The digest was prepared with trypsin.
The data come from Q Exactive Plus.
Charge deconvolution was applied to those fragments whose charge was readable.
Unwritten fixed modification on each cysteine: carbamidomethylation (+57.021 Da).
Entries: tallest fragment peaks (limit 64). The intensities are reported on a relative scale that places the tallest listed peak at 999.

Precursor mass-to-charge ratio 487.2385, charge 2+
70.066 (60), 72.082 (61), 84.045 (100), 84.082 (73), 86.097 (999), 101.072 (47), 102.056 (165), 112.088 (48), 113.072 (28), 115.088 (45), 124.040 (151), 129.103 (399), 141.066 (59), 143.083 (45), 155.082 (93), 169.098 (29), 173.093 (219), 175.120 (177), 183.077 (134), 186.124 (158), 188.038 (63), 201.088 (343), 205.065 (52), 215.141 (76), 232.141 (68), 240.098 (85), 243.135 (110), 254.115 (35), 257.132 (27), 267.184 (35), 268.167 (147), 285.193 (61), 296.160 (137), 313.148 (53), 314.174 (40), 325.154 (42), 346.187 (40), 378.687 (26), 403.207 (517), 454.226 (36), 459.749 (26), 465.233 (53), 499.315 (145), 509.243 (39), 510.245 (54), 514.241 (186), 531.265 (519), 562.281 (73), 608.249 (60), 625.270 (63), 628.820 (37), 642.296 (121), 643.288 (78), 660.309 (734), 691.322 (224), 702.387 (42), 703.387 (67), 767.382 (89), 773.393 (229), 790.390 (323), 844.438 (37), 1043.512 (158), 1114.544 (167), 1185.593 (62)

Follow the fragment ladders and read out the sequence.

Neutral mass 972.462 Da (precursor m/z 487.2385, 2+).

y series, read from the C-terminus, starting from water plus a proton (19.018):
y1 175.120: +156.102 = R
y2 232.141: +57.021 = G
y3 346.187: +114.046 = N
y4 403.207: +57.020 = G
y5 531.265: +128.058 = Q
y6 660.309: +129.044 = E
y7 773.393: +113.084 = L/I
y8 844.438: +71.045 = A
From the last y ion to the whole peptide (MH+): 129.03 = E

Stepping through the b ions from the N-terminus, beginning from a proton (1.007):
b2 201.088: +200.081 = possibly A + E
b3 314.174: +113.086 = L/I

EAIEQGNGR matches; calculated mass 972.462 Da. Caveat: nothing in these steps tells L from I.

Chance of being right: 0.99
Peak labels: Imm-L/I at 86.097 | y6 at 660.309 | y5 at 531.265 | y4 at 403.207 | b2 at 201.088 | y7 at 773.393 | a2 at 173.093 | y5-NH3 at 514.241 | y1 at 175.120 | a1 at 102.056 | b3-H2O at 296.160 | b2-H2O at 183.077 | y6-H2O at 642.296 | int. IE at 243.135 | Imm-E-H2O at 84.045 | y6-NH3 at 643.288 | int. IE-CO at 215.141 | y2 at 232.141 | Imm-R-NH3 at 112.088 | Imm-Q at 101.072 | y3 at 346.187 | b3 at 314.174 | y8 at 844.438 | y7-NH3(2+) at 378.687